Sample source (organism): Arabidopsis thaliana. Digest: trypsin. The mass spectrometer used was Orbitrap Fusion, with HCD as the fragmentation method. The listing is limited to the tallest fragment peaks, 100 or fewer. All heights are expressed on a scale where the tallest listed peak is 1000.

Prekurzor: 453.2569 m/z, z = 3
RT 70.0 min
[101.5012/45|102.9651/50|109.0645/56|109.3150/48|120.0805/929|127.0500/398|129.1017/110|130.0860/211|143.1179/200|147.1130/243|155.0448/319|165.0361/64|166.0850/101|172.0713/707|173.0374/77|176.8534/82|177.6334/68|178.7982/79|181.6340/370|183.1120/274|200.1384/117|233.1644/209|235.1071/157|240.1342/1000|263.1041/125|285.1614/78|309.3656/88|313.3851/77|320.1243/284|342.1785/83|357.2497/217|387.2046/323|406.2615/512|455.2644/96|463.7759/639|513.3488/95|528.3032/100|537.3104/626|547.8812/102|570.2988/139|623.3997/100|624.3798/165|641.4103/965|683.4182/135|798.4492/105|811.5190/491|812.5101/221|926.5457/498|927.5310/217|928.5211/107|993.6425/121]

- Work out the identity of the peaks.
  y1 147.1130 | y3 357.2497 | y4 513.3488 | y5 641.4103 | y7 811.5190 | y7 2+ 406.2615 | y8 926.5457 | y8 2+ 463.7759 | y9 2+ 537.3104 | b2 172.0713 | y1-H2O 129.1017 | y1-NH3 130.0860 | y5-NH3 624.3798 | y8-NH3 2+ 455.2644 | y9-H2O 2+ 528.3032 | b2-NH3 155.0448 | int FD-CO 235.1071 | int FD 263.1041 | int FDG 320.1243 | immonium F 120.0805

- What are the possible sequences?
  GNIFDGIQRPLK (99%)

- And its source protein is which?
  V-type proton ATPase catalytic subunit A (VHA-A, O23654), residues 99 to 110.

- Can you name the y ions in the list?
  y1, y3, y4, y5, y7, y8 and y9.

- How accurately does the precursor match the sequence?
  The calculated m/z is 453.2577, so the error is -1.8 ppm.